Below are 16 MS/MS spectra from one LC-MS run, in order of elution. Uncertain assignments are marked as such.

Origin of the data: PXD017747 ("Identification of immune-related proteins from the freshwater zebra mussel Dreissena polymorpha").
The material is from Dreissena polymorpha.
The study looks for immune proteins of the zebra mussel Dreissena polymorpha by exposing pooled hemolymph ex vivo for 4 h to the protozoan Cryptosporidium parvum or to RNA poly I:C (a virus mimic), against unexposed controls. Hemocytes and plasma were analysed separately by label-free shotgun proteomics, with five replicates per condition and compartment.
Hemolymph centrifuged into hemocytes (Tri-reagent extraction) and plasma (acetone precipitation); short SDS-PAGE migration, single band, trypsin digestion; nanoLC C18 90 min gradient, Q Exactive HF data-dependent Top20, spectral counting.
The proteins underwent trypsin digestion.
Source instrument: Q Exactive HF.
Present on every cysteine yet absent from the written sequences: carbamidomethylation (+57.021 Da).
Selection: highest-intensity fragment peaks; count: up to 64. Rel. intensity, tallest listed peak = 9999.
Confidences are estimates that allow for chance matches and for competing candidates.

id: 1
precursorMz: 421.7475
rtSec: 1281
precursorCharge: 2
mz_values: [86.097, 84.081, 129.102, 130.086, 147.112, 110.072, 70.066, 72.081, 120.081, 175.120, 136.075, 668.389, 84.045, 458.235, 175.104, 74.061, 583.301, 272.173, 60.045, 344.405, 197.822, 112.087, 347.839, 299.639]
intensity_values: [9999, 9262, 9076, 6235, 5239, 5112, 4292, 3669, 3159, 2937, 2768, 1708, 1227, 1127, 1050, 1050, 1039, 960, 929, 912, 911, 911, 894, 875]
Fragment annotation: no ion series assigned
Best candidate: unassigned

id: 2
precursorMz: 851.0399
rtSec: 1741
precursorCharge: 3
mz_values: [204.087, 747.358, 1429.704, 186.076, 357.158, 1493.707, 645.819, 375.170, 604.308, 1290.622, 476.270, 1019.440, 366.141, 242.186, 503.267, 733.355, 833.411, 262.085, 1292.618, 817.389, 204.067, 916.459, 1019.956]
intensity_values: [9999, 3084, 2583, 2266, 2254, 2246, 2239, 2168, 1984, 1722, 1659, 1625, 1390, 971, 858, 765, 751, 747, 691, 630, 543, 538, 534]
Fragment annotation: no ion series assigned
Best candidate: no reliable match

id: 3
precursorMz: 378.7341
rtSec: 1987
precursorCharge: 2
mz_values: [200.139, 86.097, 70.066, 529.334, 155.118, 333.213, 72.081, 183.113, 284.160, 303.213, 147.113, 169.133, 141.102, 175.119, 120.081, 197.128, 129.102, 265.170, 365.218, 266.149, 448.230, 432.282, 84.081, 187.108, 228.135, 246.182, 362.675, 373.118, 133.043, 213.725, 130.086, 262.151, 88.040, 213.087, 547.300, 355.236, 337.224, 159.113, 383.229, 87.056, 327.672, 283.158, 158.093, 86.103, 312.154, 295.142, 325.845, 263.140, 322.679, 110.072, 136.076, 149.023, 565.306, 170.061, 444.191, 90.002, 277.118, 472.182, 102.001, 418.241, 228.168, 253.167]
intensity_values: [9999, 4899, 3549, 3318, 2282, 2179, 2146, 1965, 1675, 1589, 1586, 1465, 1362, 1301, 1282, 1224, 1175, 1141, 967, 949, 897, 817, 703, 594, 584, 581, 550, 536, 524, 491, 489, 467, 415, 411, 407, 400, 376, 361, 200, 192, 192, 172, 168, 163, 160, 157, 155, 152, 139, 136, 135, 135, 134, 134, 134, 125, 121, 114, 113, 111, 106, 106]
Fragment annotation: 70.066 (imm(P)), 72.081 (imm(V)), 84.081 (imm(K-NH3)), 86.097 (imm(L/I)), 87.056 (a_1), 129.102 (y_1-H2O), 130.086 (y_1-NH3), 147.113 (y_1), 159.113 (int. VS-CO), 169.133 (int. PV-CO), 187.108 (int. VS), 197.128 (int. PV), 200.139 (a_2), 228.135 (b_2), 246.182 (y_2), 265.170 (y_5++), 266.149 (int. PVS-H2O), 284.160 (int. PVS), 333.213 (y_3), 383.229 (int. PVSV), 432.282 (y_4), 529.334 (y_5)
Best candidate: NIPVSVK
Est. probability: 80%
Next best: n/a

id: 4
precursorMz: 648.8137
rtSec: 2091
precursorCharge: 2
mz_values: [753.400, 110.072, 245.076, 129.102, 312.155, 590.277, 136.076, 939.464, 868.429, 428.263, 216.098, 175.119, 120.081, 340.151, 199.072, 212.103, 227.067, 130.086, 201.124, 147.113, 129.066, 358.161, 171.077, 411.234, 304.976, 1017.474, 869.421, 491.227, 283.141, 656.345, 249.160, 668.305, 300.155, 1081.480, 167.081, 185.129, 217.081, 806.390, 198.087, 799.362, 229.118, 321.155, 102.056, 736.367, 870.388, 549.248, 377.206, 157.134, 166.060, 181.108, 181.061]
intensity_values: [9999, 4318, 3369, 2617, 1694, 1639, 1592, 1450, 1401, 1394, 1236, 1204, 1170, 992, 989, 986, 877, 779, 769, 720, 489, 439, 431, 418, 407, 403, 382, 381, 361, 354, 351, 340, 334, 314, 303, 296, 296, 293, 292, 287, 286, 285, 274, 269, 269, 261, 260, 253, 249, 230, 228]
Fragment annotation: 102.056 (a_1), 157.134 (int. IA-CO), 175.119 (y_1), 185.129 (int. IA), 201.124 (int. DI-CO), 212.103 (int. PN), 217.081 (a_2), 227.067 (b_2-H2O), 229.118 (int. DI), 245.076 (b_2), 300.155 (int. DIA), 340.151 (b_3-H2O), 358.161 (b_3), 377.206 (y_7++), 411.234 (y_4-NH3), 428.263 (y_4), 656.345 (y_6), 736.367 (y_7-NH3), 753.400 (y_7), 868.429 (y_8), 939.464 (y_9)
Best candidate: EDIADPNNPGVR
Est. probability: 99%
Next best: n/a
Modified residues: none
Chemical formula: C53H85N17O21
Mass error: +1.7 ppm

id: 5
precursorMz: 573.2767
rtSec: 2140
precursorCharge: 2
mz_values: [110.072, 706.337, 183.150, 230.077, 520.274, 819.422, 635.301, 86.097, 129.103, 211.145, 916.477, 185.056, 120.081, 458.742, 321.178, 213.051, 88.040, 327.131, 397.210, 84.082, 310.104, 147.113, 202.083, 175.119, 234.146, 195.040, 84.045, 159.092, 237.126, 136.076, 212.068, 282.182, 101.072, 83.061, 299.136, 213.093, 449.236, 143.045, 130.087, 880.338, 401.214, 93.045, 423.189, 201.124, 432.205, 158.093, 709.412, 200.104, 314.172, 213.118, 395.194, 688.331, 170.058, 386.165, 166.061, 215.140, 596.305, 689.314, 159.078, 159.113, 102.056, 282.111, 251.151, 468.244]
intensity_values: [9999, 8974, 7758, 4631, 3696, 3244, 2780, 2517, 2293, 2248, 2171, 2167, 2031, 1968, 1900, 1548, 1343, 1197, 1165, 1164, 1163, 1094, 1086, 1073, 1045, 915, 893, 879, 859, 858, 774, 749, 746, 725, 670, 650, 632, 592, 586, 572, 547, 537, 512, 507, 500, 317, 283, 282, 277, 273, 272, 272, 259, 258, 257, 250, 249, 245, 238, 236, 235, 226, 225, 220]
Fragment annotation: no ion series assigned
Best candidate: no confident match

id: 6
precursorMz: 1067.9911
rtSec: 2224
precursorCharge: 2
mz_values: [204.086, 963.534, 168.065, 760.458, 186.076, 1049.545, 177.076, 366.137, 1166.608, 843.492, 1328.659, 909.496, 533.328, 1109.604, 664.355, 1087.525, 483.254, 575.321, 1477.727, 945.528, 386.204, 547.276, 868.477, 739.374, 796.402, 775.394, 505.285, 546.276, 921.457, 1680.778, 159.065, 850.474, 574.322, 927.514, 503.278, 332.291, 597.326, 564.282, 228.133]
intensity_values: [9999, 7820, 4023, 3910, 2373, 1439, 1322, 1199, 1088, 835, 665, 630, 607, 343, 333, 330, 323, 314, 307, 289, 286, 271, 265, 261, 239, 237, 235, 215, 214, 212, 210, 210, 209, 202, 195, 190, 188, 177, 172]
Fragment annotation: no ion series assigned
Best candidate: not identified

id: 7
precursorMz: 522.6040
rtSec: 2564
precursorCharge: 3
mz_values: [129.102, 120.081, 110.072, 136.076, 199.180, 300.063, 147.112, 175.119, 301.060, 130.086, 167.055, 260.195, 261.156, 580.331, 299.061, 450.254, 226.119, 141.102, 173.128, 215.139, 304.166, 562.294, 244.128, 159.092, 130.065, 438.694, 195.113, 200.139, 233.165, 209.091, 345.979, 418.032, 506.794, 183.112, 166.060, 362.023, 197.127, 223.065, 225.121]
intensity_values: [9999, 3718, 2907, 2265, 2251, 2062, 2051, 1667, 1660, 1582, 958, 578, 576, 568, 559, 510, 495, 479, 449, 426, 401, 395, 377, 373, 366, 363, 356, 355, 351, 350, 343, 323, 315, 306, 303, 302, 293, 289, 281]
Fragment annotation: no ion series assigned
Best candidate: unknown

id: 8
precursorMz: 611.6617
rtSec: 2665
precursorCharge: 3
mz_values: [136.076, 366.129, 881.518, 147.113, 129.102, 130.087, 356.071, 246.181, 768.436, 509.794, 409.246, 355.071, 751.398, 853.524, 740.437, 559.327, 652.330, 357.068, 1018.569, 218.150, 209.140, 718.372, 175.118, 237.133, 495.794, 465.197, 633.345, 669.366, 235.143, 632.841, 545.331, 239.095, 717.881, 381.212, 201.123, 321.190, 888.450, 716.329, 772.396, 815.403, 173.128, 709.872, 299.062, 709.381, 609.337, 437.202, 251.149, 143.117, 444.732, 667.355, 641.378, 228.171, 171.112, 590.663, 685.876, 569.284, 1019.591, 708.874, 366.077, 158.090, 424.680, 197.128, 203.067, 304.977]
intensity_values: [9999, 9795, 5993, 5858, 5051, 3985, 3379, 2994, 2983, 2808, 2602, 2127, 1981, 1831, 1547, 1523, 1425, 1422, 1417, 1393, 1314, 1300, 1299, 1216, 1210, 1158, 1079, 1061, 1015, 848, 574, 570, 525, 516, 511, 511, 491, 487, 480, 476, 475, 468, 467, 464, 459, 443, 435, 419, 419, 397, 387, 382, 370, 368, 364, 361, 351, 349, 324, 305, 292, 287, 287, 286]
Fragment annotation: no ion series assigned
Best candidate: no peptide assigned

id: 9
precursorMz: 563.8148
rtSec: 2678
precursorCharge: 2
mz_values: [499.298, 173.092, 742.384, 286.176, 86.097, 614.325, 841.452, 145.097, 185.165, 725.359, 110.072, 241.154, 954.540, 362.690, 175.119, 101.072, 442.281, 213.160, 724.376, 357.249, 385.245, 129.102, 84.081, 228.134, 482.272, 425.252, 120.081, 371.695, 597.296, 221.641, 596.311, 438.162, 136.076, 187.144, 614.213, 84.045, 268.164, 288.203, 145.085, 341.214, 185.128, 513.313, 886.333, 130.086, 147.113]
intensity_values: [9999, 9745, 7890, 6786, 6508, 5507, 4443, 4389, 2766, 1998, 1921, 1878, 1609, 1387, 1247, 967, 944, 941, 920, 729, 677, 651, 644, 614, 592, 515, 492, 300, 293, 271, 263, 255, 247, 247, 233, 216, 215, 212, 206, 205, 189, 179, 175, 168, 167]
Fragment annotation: 84.045 (imm(Q-NH3)), 86.097 (imm(L/I)), 101.072 (imm(Q)), 175.119 (y_1), 185.165 (a_2), 213.160 (b_2), 268.164 (int. LTA-H2O), 286.176 (int. LTA), 357.249 (a_4), 362.690 (y_6-H2O++), 371.695 (y_6++), 385.245 (b_4), 513.313 (y_4), 596.311 (b_6-H2O), 597.296 (b_6-NH3), 742.384 (b_7)
Best candidate: VLTADNQIPR
Est. probability: 45%
Next best: n/a

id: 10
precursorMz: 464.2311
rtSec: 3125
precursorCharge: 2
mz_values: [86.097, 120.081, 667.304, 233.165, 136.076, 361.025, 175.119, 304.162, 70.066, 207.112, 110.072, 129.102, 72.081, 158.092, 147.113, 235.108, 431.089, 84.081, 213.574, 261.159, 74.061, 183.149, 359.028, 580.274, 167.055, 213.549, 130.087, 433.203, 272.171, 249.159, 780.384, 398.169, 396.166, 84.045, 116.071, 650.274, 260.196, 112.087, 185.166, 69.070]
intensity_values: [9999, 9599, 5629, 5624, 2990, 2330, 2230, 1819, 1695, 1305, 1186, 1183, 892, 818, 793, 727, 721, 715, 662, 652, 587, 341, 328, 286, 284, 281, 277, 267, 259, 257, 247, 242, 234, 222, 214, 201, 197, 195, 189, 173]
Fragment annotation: 84.045 (imm(E-H2O)), 86.097 (imm(L/I)), 112.087 (imm(R-NH3)), 120.081 (imm(F)), 158.092 (y_1-NH3), 175.119 (y_1), 207.112 (int. SF-CO), 233.165 (a_2), 235.108 (int. SF), 261.159 (b_2), 304.162 (y_2), 433.203 (y_3), 580.274 (y_4), 650.274 (y_5-NH3), 667.304 (y_5), 780.384 (y_6)
Best candidate: FISFEER
Est. probability: 95%
Next best: n/a
Modified residues: none
Chemical formula: C43H62N10O13
Mass error: -2.3 ppm

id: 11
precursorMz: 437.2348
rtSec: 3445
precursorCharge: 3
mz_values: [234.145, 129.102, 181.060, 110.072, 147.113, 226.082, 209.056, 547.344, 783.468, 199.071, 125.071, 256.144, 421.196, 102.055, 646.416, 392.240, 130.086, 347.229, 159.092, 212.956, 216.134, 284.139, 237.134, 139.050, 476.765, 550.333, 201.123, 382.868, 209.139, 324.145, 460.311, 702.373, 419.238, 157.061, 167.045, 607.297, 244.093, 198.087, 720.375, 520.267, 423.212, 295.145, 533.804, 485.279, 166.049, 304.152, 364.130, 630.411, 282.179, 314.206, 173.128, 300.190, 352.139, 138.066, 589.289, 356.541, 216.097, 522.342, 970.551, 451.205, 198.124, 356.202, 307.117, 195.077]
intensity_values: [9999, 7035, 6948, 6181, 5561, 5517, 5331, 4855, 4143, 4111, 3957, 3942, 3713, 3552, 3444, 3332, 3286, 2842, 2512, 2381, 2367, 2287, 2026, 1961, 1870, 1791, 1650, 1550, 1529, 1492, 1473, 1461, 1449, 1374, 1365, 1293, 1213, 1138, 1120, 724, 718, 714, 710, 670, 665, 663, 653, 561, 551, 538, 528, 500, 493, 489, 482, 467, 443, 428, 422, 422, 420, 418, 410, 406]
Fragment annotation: no ion series assigned
Best candidate: unidentified

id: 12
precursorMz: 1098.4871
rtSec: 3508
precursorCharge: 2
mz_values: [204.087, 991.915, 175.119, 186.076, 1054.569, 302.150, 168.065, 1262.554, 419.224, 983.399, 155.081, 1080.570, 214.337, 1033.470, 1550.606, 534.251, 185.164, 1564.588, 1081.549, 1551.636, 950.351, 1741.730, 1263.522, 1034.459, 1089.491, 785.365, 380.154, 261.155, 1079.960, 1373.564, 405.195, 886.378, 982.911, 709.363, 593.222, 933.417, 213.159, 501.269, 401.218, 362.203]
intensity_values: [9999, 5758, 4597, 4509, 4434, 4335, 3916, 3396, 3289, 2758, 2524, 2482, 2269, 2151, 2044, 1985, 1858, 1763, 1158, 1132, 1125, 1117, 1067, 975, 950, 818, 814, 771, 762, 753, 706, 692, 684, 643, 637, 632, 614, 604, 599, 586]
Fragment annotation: no ion series assigned
Best candidate: unknown

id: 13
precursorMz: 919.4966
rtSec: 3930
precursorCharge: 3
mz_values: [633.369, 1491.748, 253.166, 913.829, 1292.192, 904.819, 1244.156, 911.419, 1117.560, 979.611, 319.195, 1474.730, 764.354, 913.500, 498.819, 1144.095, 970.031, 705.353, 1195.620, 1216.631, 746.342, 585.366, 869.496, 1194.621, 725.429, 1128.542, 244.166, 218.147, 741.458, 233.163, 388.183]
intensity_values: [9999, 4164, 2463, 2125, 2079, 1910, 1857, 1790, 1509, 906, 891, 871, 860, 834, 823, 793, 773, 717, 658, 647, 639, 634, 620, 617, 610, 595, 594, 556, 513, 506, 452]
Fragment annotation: 253.166 (b_2-NH3), 388.183 (y_3-NH3), 498.819 (b_9++), 633.369 (b_12++), 705.353 (y_6), 741.458 (b_7), 913.500 (precursor-H2O+++), 913.829 (precursor-NH3+++), 970.031 (b_18++), 979.611 (b_9-NH3), 1117.560 (y_10), 1144.095 (y_21++), 1194.621 (y_22++), 1216.631 (y_11), 1244.156 (y_23++), 1474.730 (y_13-NH3), 1491.748 (y_13)
Best candidate: LRVTTAVVRPGDQFVNNAIQTATER
Est. probability: 90%
Next best: n/a
Modified residues: none
Chemical formula: C118H198N38O38
Mass error: -1.8 ppm

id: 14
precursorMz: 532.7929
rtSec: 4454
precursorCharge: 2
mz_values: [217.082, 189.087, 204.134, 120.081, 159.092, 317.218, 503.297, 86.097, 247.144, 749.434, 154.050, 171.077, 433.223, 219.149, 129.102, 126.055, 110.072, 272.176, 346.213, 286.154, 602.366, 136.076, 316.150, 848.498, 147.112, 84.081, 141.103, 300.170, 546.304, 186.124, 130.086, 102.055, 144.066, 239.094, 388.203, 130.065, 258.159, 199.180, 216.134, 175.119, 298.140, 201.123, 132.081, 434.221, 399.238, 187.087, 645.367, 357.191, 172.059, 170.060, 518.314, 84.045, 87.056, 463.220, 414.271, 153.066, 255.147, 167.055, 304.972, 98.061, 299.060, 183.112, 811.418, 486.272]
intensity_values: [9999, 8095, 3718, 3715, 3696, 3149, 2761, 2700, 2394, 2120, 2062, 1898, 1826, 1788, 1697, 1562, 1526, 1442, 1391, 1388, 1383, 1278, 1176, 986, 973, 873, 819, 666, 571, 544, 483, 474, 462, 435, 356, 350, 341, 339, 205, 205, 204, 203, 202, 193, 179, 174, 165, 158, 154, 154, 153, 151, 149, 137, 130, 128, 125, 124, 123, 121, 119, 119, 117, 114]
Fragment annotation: 84.045 (imm(E-H2O)), 84.081 (imm(K-NH3)), 86.097 (imm(L/I)), 102.055 (imm(E)), 120.081 (imm(F)), 129.102 (y_1-H2O), 130.086 (y_1-NH3), 147.112 (y_1), 159.092 (imm(W)), 186.124 (y_2-H2O), 189.087 (a_2), 204.134 (y_2), 217.082 (b_2), 219.149 (int. VF-CO), 247.144 (int. VF), 258.159 (int. VW-CO), 272.176 (int. WI-CO), 286.154 (int. VW), 298.140 (b_3-H2O), 300.170 (int. WI), 316.150 (b_3), 317.218 (y_3), 346.213 (int. VFV), 357.191 (int. WIG), 399.238 (int. VWI), 433.223 (int. FVW), 463.220 (b_4), 486.272 (y_4-NH3), 503.297 (y_4), 546.304 (int. FVWI), 602.366 (y_5), 749.434 (y_6), 848.498 (y_7)
Best candidate: SEVFVWIGK
Est. probability: 90%
Next best: n/a
Modified residues: none
Chemical formula: C52H77N11O13
Mass error: +1.0 ppm

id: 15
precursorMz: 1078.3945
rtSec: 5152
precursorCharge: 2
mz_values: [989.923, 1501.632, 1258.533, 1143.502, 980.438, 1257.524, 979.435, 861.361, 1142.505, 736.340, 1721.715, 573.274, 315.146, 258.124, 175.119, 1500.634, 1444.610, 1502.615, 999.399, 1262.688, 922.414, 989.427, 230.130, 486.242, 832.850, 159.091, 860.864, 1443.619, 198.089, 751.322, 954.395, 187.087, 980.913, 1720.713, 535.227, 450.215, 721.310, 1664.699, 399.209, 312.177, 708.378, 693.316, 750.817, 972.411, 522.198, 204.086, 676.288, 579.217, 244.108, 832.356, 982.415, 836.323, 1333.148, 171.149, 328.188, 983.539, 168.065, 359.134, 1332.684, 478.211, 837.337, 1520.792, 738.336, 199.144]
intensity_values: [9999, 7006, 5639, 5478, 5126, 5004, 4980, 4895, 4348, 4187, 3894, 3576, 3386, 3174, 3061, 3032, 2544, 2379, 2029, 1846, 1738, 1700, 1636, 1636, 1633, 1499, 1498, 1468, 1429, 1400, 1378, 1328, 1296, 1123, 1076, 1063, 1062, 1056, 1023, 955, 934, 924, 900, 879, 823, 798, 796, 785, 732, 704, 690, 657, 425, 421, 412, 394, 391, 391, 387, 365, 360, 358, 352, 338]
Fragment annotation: no ion series assigned
Best candidate: no confident match

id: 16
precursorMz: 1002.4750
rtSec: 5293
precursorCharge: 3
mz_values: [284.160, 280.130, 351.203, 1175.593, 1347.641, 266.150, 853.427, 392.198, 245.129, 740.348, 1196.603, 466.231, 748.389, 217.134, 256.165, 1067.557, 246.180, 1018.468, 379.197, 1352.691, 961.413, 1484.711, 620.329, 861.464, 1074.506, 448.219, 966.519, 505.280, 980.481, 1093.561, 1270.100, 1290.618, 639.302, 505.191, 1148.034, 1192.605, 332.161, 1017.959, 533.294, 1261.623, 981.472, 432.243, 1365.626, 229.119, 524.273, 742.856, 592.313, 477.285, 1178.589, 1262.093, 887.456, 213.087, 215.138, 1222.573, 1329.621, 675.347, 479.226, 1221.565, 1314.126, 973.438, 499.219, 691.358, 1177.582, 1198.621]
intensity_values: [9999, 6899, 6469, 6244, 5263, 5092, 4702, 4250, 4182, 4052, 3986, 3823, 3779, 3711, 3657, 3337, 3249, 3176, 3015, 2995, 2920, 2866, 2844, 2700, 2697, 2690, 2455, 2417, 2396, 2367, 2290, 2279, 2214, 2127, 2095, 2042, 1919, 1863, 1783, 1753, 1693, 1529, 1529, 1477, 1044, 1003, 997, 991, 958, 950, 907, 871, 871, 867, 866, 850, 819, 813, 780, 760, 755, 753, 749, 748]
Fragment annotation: no ion series assigned
Best candidate: none found
Part of the spectrum fits: LKFSPEYDIVSVDSAGVETIITDDYVK (3+), giving 246.180 (y_2), 524.273 (y_4), 639.302 (y_5), 740.348 (y_6), 853.427 (y_7), 966.519 (y_8), 1067.557 (y_9), 1093.561 (b_9), 1196.603 (y_10), 1352.691 (y_12)